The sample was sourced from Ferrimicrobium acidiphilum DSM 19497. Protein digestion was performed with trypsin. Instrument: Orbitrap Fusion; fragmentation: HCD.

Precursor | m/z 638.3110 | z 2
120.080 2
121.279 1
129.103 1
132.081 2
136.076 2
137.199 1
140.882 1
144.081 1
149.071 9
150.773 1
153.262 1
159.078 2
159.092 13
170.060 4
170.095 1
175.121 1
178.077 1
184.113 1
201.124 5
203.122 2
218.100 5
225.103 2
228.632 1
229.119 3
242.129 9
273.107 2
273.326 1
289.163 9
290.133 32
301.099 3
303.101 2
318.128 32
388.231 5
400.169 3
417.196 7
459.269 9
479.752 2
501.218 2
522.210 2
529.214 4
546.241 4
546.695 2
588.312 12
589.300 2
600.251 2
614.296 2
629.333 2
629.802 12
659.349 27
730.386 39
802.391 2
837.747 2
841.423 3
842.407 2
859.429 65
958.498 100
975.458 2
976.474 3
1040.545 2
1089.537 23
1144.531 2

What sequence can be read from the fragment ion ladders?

The 2+ precursor at m/z 638.3110 corresponds to a neutral mass of 1274.607 Da.

The y series is read from the C-terminus and starts from water plus a proton (19.018):
y1 175.121: +156.103 = R
y? 289.163: +114.042 = a mass that would fit N, or G + G
y? 388.231: +99.068 = V
y? 459.269: +71.038 = A
y? 588.312: +129.043 = E
y? 659.349: +71.037 = A
y? 730.386: +71.037 = A
y? 859.429: +129.043 = E
y? 958.498: +99.069 = V
y? 1089.537: +131.039 = M
Final y -> MH+: 186.08 = W

b series read N-terminus first; origin at a proton (1.007):
b2 318.128: +317.121 = possibly M + W
b3 417.196: +99.068 = V
b4 546.241: +129.045 = E

What the steps support is WMVEAAEAV(114.042 Da)R; they leave the rest open.

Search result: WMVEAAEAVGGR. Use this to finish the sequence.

Gap 114.042 -> GG (114.043)
Total: 1274.608 Da calculated, 1274.607 Da from the precursor.

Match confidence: very high, 99%
Peak annotations:
159.092,imm W
175.121,y1+
201.124,int(VE-CO)
229.119,int(VE)
289.163,y3+
290.133,a2+
318.128,b2+
388.231,y4+
417.196,b3+
459.269,y5+
479.752,y10++
546.241,b4+
588.312,y6+
629.802,p-NH3++
659.349,y7+
730.386,y8+
841.423,y9-H2O+
842.407,y9-NH3+
859.429,y9+
958.498,y10+
1089.537,y11+